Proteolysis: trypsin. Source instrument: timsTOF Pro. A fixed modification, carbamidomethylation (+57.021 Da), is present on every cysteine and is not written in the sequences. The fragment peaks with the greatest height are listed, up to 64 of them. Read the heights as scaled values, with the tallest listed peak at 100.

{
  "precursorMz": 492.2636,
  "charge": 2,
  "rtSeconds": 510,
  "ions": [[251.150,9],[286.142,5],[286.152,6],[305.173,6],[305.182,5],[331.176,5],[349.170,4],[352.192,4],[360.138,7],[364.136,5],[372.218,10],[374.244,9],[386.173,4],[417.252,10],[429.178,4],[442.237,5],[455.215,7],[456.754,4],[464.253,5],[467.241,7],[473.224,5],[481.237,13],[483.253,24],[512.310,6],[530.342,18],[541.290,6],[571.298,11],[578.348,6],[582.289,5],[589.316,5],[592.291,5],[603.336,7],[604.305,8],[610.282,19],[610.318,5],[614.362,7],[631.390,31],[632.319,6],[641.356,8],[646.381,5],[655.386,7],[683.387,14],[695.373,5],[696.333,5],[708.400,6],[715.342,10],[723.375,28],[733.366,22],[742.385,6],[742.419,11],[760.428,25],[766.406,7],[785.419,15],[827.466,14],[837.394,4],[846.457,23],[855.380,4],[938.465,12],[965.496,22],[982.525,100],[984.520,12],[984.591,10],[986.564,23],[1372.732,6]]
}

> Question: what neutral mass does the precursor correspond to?
Applying (m/z − 1.00728) × 2 yields 982.513 Da.

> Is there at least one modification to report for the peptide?
The answer is no.

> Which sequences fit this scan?
HLTEELNK - 0.99

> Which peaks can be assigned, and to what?
723.375 -> b6+, 483.253 -> prec-H2O++, 846.457 -> y7+, 733.366 -> y6+, 610.282 -> b5+, 481.237 -> b4+, 251.150 -> b2+, 374.244 -> y3+, 360.138 -> internal TEE, 632.319 -> y5+, 582.289 -> a5+, 695.373 -> a6+, 473.224 -> internal LTEE, 352.192 -> b3+, 837.394 -> b7+

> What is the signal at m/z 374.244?
m/z 374.244 is due to y3+, that is, the last 3 residues (LNK), charge 1+.

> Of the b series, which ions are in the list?
b2, b3, b4, b5, b6 and b7.